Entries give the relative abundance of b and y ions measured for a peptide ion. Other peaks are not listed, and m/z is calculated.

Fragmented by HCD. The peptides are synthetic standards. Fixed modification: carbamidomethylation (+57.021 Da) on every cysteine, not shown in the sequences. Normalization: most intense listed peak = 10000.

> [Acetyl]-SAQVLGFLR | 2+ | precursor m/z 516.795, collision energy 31
[605.377, 10000] (y5+)
[492.293, 8301] (y4+)
[329.146, 5898] (b3+)
[704.445, 5400] (y6+)
[428.214, 3799] (b4+)
[435.271, 1000] (y3+)
[832.504, 900] (y7+)
[175.119, 800] (y1+)
[288.203, 800] (y2+)
[201.087, 700] (b2+)
[541.298, 300] (b5+)
[598.320, 300] (b6+)
[303.192, 200] (y5++)
[416.756, 100] (y7++)
[903.541, 100] (y8+)

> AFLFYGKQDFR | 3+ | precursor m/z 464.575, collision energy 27
[587.306, 10000] (y9++)
[322.187, 7500] (y2+)
[530.764, 7002] (y8++)
[457.230, 5498] (y7++)
[219.113, 3999] (b2+)
[750.389, 3201] (y6+)
[913.453, 2600] (y7+)
[660.840, 1700] (y10++)
[565.273, 1500] (y4+)
[283.140, 1200] (y4++)
[375.698, 1200] (y6++)
[332.197, 600] (b3+)
[693.368, 500] (y5+)
[175.119, 400] (y1+)
[437.214, 400] (y3+)
[1060.521, 400] (y8+)
[347.188, 300] (y5++)

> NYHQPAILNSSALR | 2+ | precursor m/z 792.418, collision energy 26
[1041.605, 10000] (y10+)
[543.231, 4600] (b4+)
[653.865, 4199] (y12++)
[1169.664, 2500] (y11+)
[415.172, 2300] (b3+)
[760.431, 600] (y7+)
[647.347, 300] (y6+)
[735.397, 300] (y13++)
[824.405, 300] (b7+)
[1306.723, 300] (y12+)
[175.119, 200] (y1+)
[585.336, 200] (y11++)
[873.515, 200] (y8+)
[944.552, 200] (y9+)
[711.321, 100] (b6+)
[937.489, 100] (b8+)

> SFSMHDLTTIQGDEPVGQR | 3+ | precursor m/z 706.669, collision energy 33
[857.411, 10000] (y8+)
[556.320, 9102] (y5+)
[707.370, 8101] (y13++)
[985.470, 5498] (y9+)
[685.363, 4199] (y6+)
[175.119, 2900] (y1+)
[360.199, 2800] (y3+)
[705.266, 2600] (b6+)
[818.350, 2300] (b7+)
[800.390, 2100] (y7+)
[1020.445, 1899] (b9+)
[278.664, 1801] (y5++)
[919.398, 1200] (b8+)
[459.267, 1100] (y4+)
[493.239, 600] (y9++)
[1133.530, 600] (b10+)
[590.239, 500] (b5+)
[235.108, 400] (b2+)

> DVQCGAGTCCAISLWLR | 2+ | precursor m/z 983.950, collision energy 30
[674.398, 10000] (y5+)
[1336.650, 9702] (y11+)
[1464.709, 5498] (y13+)
[474.282, 5298] (y3+)
[1178.581, 4800] (y9+)
[1018.550, 3000] (y8+)
[1624.739, 2900] (y14+)
[343.161, 2800] (b3+)
[1407.687, 2800] (y12+)
[175.119, 2700] (y1+)
[288.203, 2500] (y2+)
[1279.629, 2500] (y10+)
[787.482, 2300] (y6+)
[215.103, 2100] (b2+)
[858.520, 1899] (y7+)
[587.366, 1600] (y4+)
[503.192, 1200] (b4+)
[631.250, 1000] (b6+)
[560.213, 400] (b5+)
[876.903, 200] (y15++)

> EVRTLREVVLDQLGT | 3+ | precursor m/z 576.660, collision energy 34
[655.875, 10000] (b11++)
[719.904, 6201] (b12++)
[776.446, 1200] (b13++)
[120.066, 1000] (y1+)
[541.819, 1000] (b9++)
[598.362, 1000] (b10++)
[177.087, 700] (y2+)
[804.957, 600] (b14++)
[492.285, 300] (b8++)
[442.751, 200] (b7++)
[565.314, 200] (y10++)
[229.118, 100] (b2+)